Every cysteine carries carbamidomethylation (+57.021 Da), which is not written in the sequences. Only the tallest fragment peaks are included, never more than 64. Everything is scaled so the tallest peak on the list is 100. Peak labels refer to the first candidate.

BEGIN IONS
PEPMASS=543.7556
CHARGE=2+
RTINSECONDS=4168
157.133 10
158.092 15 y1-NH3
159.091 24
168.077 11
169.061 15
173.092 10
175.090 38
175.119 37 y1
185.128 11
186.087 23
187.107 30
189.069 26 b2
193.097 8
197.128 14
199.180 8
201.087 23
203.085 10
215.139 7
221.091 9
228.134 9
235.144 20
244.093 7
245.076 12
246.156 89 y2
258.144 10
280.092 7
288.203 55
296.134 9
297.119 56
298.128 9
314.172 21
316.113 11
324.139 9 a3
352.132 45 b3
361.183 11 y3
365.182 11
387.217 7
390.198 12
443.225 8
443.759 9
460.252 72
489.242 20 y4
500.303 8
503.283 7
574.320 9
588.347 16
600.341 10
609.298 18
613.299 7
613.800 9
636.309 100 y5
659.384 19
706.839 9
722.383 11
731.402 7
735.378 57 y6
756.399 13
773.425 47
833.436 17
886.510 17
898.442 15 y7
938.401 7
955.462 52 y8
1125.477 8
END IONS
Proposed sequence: MGYVFQDAR
Confidence: 99%
Share of listed intensity explained: 36% | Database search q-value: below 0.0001 | Taxon: Ruegeria pomeroyi | Neutral mass: 1085.497 Da | Residues whose order the peaks leave open: none
Further peaks fit a co-eluting peptide: QGQIAELINAKPTSR, 3+, precursor 542.64. Ions: b2 186.09, y4 460.25, y5 588.35, y6 659.38, y7 773.43, y8 886.51

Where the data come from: Species listed for the study: Alteromonas macleodii and Ruegeria pomeroyi DSS-3. The sample: strain: DSS-3; material: cells; medium: glucose + acetate. Protease for the digest: trypsin. Run on Orbitrap Fusion.